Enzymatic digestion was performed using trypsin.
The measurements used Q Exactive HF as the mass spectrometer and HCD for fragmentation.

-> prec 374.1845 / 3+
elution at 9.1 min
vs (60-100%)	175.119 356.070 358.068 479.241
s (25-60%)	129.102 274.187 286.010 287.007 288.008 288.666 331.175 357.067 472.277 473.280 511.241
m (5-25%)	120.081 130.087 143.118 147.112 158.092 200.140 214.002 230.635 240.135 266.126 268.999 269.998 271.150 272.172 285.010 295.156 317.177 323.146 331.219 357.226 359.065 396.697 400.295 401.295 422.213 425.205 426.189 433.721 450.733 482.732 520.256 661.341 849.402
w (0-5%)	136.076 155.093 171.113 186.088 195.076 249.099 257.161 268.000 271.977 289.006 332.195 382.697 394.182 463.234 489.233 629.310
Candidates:
1. VGIM(ox)DEERR [0.99]
PTMs: oxidation on M4; Elemental formula: C44H77N15O17S; Calculated monoisotopic mass: 1119.5343 Da; Mass error: -2.3 ppm; Explained intensity: 23%; Bond coverage: 7 of 8; Precursor neutral mass: 1119.532 Da; Order not shown by the fragments: M4-D5
Annotated peaks:
ion	m/z
y1	175.119
y2	331.219
y3 2+	230.635
y4 2+	295.156
y6 2+	426.189
y7 2+	482.732
y8 2+	511.241
y1-NH3	158.092
y7-CH4SO 2+	450.733
y8-CH4SO 2+	479.241
a2	129.102